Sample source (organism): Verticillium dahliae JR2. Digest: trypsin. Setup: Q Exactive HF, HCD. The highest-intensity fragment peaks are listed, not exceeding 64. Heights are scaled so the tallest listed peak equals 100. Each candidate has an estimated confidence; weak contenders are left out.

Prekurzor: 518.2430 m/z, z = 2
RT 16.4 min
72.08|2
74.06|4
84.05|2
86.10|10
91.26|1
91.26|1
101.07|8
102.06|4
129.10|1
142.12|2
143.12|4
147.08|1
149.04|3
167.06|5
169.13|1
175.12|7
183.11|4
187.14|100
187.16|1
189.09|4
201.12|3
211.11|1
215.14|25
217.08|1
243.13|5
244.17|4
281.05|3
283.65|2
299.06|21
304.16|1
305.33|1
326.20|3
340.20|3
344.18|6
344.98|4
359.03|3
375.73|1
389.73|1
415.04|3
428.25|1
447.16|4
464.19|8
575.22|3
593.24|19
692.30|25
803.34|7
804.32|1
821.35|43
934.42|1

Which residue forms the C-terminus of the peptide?
Arginine, i.e. R.

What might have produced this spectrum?
TLEVEC(cam)ER (0.99)

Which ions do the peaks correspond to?
y1+ 175.12; y2+ 304.16; y3+ 464.19; y4+ 593.24; y5+ 692.30; y6+ 821.35; y7+ 934.42; b2+ 215.14; b3+ 344.18; y3-NH3+ 447.16; y4-H2O+ 575.22; y6-H2O+ 803.34; y6-NH3+ 804.32; a1+ 74.06; a2+ 187.14; int(LE) 243.13; immonium V 72.08; immonium E-H2O 84.05; immonium L/I 86.10; immonium E 102.06